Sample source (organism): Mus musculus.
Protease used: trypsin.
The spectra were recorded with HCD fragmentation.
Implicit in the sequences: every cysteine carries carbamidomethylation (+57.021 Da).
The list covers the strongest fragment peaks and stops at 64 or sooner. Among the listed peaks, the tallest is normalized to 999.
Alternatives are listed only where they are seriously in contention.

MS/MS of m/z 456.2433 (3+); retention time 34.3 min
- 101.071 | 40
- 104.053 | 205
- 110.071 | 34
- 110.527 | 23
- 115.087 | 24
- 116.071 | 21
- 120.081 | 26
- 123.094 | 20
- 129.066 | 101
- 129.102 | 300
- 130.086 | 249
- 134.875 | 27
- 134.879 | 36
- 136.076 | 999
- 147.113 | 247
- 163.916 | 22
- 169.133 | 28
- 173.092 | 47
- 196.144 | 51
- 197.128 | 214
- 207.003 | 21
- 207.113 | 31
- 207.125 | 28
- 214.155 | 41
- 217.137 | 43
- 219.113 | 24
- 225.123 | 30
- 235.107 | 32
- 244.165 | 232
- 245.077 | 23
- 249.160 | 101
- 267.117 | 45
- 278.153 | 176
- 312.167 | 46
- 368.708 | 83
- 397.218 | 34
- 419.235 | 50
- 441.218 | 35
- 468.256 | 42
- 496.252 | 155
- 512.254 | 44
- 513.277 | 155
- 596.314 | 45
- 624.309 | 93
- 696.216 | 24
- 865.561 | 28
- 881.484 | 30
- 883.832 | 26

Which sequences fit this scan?
1. QIDRQLTAYMK [0.99]

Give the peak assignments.
147.11 is y1 | 278.15 is y2 | 441.22 is y3 | 512.25 is y4 | 513.28 is b4 | 129.10 is y1-H2O | 130.09 is y1-NH3 | 225.12 is b2-NH3 | 496.25 is b4-NH3 | 624.31 is b5-NH3 | 312.17 is b5-H2O^2+ | 368.71 is b6-H2O^2+ | 419.24 is b7-H2O^2+ | 101.07 is a1 | 214.16 is a2 | 173.09 is internal TA | 207.11 is internal AY-CO | 235.11 is internal AY | 104.05 is M immonium | 136.08 is Y immonium